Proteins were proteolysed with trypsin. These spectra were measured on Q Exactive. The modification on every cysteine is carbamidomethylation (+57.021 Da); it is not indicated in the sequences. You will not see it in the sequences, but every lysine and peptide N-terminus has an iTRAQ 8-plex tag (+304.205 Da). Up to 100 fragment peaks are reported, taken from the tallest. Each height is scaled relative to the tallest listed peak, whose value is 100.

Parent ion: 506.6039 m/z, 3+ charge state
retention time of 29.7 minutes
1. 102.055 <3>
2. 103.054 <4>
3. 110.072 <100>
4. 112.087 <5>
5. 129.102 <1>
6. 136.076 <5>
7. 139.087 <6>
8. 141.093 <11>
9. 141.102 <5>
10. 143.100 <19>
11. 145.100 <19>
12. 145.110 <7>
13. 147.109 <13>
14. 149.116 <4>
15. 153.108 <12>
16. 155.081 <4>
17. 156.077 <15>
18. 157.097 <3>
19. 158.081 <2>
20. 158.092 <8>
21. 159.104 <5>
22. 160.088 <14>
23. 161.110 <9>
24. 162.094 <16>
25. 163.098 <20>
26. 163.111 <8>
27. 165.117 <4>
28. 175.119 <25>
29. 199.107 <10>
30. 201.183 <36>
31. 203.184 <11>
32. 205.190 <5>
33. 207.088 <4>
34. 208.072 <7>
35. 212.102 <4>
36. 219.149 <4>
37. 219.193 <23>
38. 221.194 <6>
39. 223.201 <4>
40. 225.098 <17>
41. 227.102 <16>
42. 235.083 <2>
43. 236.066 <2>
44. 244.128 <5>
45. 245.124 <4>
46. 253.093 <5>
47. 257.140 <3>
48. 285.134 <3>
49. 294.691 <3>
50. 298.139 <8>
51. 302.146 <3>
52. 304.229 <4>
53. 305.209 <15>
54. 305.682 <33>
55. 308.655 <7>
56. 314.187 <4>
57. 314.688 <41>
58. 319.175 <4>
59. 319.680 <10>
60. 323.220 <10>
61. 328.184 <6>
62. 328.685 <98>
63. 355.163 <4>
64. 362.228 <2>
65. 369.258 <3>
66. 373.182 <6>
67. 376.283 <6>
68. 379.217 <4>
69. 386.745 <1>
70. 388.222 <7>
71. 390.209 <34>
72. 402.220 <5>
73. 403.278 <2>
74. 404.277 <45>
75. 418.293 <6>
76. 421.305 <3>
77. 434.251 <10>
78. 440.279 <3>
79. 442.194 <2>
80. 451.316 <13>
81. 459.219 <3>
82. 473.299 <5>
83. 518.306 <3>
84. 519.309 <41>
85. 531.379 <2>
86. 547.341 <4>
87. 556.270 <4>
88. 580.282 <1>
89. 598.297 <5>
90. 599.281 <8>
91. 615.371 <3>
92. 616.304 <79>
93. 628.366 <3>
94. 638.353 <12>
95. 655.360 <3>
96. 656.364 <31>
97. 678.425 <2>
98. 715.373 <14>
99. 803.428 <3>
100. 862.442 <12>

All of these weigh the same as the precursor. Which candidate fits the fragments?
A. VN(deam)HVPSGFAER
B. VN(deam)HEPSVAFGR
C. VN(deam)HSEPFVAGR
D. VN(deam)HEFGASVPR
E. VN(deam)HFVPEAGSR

E fits best. Matched fragment ions of the b and y series: 6 for A, 6 for B, 6 for C, 6 for D and 14 for E.

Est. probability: 99%
Assigned peaks: y1 175.119, y3 319.175, y3^2 160.088, y4 390.209, y6 616.304, y6^2 308.655, y7 715.373, y8 862.442, b1 404.277, b2 519.309, b3 656.364, b3^2 328.685, b4 803.428, b4^2 402.220, y1-NH3 158.092, y2-NH3 245.124, y3-NH3 302.146, y4-NH3 373.182, y6-H2O 598.297, y6-NH3 599.281, b3-H2O 638.353, b3-H2O^2 319.680, a1 376.283, a3 628.366, internal PE-CO 199.107, internal N(deam)H-CO 225.098, internal PE 227.102, internal N(deam)H 253.093, internal HF-CO 257.140, internal HF 285.134, internal PEA 298.139, internal PEAG 355.163, internal PEAGS 442.194, E immonium 102.055, H immonium 110.072, R-NH3 immonium 112.087